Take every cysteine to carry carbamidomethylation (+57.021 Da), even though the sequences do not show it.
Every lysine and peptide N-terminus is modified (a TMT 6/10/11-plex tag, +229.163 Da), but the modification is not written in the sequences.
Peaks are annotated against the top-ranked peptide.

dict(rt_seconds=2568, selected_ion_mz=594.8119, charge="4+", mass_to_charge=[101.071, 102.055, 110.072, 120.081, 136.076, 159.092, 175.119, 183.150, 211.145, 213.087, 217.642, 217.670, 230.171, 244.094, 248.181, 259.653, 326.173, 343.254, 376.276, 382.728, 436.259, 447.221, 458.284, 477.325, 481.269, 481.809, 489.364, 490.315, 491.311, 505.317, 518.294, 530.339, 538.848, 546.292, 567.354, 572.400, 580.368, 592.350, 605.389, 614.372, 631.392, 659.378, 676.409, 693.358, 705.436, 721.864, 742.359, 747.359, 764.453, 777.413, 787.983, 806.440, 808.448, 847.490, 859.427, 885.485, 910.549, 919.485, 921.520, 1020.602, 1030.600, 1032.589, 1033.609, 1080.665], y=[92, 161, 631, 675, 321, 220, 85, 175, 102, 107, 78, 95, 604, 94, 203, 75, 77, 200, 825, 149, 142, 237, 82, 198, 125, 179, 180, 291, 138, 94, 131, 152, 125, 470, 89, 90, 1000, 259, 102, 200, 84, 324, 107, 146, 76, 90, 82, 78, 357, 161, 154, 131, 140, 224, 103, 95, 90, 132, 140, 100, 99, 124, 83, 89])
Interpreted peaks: 376.276 -> y1, 120.081 -> immonium F, 110.072 -> immonium H, 230.171 -> intact tag, 546.292 -> b3, 659.378 -> b4, 490.315 -> y2, 447.221 -> b2, 159.092 -> immonium W, 693.358 -> y9^2+, 919.485 -> y5, 806.440 -> b5, 518.294 -> a3, 676.409 -> y3, 859.427 -> y12^2+, 101.071 -> immonium Q, 721.864 -> y10^2+
Proposed peptide: GCVIFQGTDHIDQWNK, probability 99%
Modified residues: only the fixed ones | Chemical formula: C100[13C]8H164N26[15N]2O30S | Monoisotopic mass: 2375.2098 Da | Precursor error: +3.7 ppm | Matched intensity: 42% | Bonds covered: 10 of 15 | Neutral mass: 2375.218 Da | Order not shown by the fragments: G1-C2, T8-I11, D12-Q13

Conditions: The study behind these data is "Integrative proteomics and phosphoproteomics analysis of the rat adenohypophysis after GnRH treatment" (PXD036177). The sample was sourced from Rattus norvegicus. Sample details: material: adenohypophysis; multiplexed conditions: negative control and GnRH (gonadorelin) treated. Digestion of the proteins employed trypsin. Instrument: Q Exactive HF (fragmentation by HCD).